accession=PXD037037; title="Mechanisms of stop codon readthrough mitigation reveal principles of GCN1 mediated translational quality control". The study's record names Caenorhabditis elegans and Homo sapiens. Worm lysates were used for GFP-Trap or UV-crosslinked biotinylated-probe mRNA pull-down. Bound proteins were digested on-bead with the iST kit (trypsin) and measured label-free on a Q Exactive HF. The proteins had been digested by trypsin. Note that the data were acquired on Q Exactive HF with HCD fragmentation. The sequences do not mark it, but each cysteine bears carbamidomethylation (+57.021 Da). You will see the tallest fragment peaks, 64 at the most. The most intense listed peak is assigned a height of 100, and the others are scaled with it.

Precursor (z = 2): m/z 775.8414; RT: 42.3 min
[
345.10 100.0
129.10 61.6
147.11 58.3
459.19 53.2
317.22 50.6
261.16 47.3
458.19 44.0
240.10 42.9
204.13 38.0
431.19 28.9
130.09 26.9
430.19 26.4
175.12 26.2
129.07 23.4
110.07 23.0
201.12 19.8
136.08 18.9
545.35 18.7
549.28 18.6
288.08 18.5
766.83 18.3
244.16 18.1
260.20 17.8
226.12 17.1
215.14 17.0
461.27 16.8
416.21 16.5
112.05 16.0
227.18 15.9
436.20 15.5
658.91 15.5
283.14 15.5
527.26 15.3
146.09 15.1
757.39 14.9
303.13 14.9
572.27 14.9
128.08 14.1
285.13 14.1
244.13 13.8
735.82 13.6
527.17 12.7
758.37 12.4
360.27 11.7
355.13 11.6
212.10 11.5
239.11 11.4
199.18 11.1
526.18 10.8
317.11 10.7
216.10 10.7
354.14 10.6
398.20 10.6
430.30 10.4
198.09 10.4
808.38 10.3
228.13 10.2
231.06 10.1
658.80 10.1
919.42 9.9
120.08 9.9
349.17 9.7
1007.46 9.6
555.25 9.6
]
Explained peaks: y1 (147.11); y2 (261.16); y4 (461.27); y6 (808.38); y8 (1007.46); y1-H2O (129.10); y1-NH3 (130.09); y2-NH3 (244.13); y7-NH3 (919.42); b2-H2O (239.11); b2-NH3 (240.10); b3-H2O (354.14); b3-NH3 (355.13); b5-H2O (526.18); b5-NH3 (527.17); prec-H2O++ (766.83); int(DGD) (288.08)
Candidates:
1. QQDGDAQW[+31.9898]ETVNK 0.40